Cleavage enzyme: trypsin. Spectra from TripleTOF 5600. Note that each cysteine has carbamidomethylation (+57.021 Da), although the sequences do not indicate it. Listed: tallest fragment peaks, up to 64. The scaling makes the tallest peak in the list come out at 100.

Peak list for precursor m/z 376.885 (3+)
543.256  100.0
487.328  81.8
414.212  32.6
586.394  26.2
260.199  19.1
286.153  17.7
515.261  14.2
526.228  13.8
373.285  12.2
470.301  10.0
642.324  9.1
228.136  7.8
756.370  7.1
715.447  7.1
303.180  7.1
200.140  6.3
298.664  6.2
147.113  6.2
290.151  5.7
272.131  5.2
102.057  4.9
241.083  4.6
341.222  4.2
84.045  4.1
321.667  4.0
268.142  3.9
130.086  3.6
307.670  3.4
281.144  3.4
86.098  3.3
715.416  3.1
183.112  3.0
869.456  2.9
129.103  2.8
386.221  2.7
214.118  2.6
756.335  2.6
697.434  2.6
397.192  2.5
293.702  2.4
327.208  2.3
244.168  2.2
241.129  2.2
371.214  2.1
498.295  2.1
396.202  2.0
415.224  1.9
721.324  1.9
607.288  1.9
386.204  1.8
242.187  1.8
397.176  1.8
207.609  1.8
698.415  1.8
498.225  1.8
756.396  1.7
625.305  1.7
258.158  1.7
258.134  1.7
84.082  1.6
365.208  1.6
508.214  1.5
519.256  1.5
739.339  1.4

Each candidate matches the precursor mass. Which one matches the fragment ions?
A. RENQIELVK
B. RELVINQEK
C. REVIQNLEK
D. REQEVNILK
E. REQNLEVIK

Option D. b and y ions matched: 2 for A, 3 for B, 3 for C, 17 for D and 7 for E.

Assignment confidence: 99%
Annotated peaks:
147.11 y1
260.20 y2
373.29 y3
487.33 y4
244.17 y4^2
586.39 y5
293.70 y5^2
715.45 y6
286.15 b2
414.21 b3
207.61 b3^2
543.26 b4
272.13 b4^2
642.32 b5
321.67 b5^2
756.37 b6
869.46 b7
129.10 y1-18
130.09 y1-17
242.19 y2-18
470.30 y4-17
697.43 y6-18
698.42 y6-17
268.14 b2-18
396.20 b3-18
397.19 b3-17
526.23 b4-17
625.31 b5-17
739.34 b6-17
258.16 a2
386.22 a3
515.26 a4
371.21 p-17^3
200.14 NI-28 internal
214.12 VN internal
228.14 NI internal
341.22 NIL internal
84.05 immonium E-18
84.08 immonium K-17
86.10 immonium L/I
102.06 immonium E